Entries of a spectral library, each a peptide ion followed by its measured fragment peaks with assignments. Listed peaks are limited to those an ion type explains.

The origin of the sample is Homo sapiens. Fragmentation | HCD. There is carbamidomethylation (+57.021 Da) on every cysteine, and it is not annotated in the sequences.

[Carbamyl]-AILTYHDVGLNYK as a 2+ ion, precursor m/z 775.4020
110.071 20 imm H
129.102 60 y1-H2O
130.086 29 y1-NH3
136.076 52 imm Y
147.113 47 y1
157.096 7 int. VG
197.127 7 int. LT-H2O
200.138 26 a2
215.138 11 int. LT
228.134 100 b2
272.125 11 int. DVG
285.156 7 int. GLN
310.175 26 y2
341.218 24 b3
424.260 11 b4-H2O
594.326 27 y5
661.845 8 y11++
693.393 29 y6
808.418 25 y7
945.479 29 y8
1108.544 14 y9
1209.586 12 y10
Estimated probability: 0.99

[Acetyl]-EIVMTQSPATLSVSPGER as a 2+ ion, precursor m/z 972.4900
101.071 7 imm Q
104.053 26 imm M
172.060 9 b1
175.119 35 y1
201.123 8 int. LS
203.121 12 int. VM-CO
216.098 8 int. QS
230.113 10 int. TQ
231.116 11 int. VM
233.095 10 int. MT
257.149 8 a2
267.135 11 b2-H2O
285.144 100 b2
317.146 10 int. TQS
384.213 89 b3
441.207 10 y4-NH3
458.236 47 y4
515.254 20 b4
545.267 54 y5
598.286 9 b5-H2O
616.300 12 b5
644.340 10 y6
731.366 41 y7
831.393 12 b7
844.451 16 y8
945.497 13 y9
1113.589 94 y11
1200.621 53 y12
1311.663 8 y13-NH3
1429.727 24 y14
1560.768 11 y15
Estimated probability: 0.99

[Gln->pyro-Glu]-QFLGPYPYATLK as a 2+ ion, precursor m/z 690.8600
120.081 28 imm F
129.102 25 y1-H2O
130.086 13 y1-NH3
136.075 48 imm Y
147.113 38 y1
231.113 13 a2
260.197 19 y2
318.144 31 int. GPY
332.160 27 int. PYA
344.196 27 a3
346.702 15 y6++
361.244 30 y3
372.191 88 b3
415.198 18 int. GPYP
429.211 62 b4
432.280 27 y4
433.207 24 int. PYAT
476.762 42 y8++
505.268 15 y9++
546.292 13 int. PYATL
595.346 14 y5
674.385 18 y6-H2O
855.459 63 y7
952.510 100 y8
1009.530 77 y9
Estimated probability: 0.99

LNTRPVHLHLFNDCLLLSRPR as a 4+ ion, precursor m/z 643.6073
201.123 11 int. LS
223.155 6 int. HL-CO
251.150 23 int. HL
272.172 15 y2
311.170 5 b3-H2O
409.733 28 b7++
466.278 13 b8++
498.285 16 y4-NH3
507.798 26 y8++
534.807 34 b9++
547.627 48 y13+++
585.324 11 y14+++
591.348 9 b10++
591.849 12 b10++ iso1
611.366 17 y5-NH3
622.333 13 y10++
681.406 21 b6
695.867 75 y11++
724.450 5 y6-NH3
752.407 100 y12++
779.417 18 b13++
818.463 42 b7
820.113 10 y20+++
820.932 52 y13++
859.437 10 b14++
877.480 14 y14++
903.553 28 a8
915.977 5 b15++
931.547 51 b8
Estimated probability: 0.99

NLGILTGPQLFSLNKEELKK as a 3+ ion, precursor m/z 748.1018
120.082 8 imm F
129.103 24 y1-H2O
147.114 7 y1
200.140 100 a2
211.107 11 b2-NH3
226.120 18 int. PQ
228.135 88 b2
268.130 6 b3-NH3
275.210 10 y2
283.141 8 int. GPQ
284.198 5 int. LGI
285.157 64 b3
370.247 11 a4
388.293 8 y3
398.242 18 b4
517.340 6 y4
646.380 6 y5
787.451 20 y13++
815.963 36 y14++
857.980 7 y15-NH3++
866.490 42 y15++
866.991 51 y15++ iso1
888.524 8 y7
894.499 29 b9
914.029 8 y16-H2O++
923.032 62 y16++
979.573 7 y17++
980.071 14 y17++ iso1
999.579 9 y18-NH3++
1001.601 6 y8
1008.087 58 y18++
1008.587 79 y18++ iso1
1088.632 16 y9
1235.702 20 y10
1348.773 8 y11
1573.891 6 y13
1630.926 5 y14
Estimated probability: 0.99

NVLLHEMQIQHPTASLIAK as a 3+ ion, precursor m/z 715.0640
110.072 61 imm H
129.103 33 y1-H2O
130.087 14 y1-NH3
147.113 28 y1
186.125 84 a2
200.140 7 y2-H2O
201.124 8 y2-NH3
214.120 58 b2
218.151 25 y2
235.120 7 int. HP
239.115 6 int. HE-CO
249.100 7 int. HE-H2O
251.152 7 int. LH
267.110 13 int. HE
309.194 6 b3-H2O
310.175 6 b3-NH3
327.204 74 b3
331.235 8 y3
357.178 6 int. PTAS
380.194 9 int. LHE
583.350 12 int. PTASLI
602.392 6 y6
703.439 11 y7
706.393 10 b6
800.495 100 y8
841.437 9 b15-H2O++
841.922 8 b15-NH3++
850.442 9 b15++
852.449 10 y15++
937.550 21 y9
965.492 11 b8
1078.581 11 b9
Estimated probability: 0.99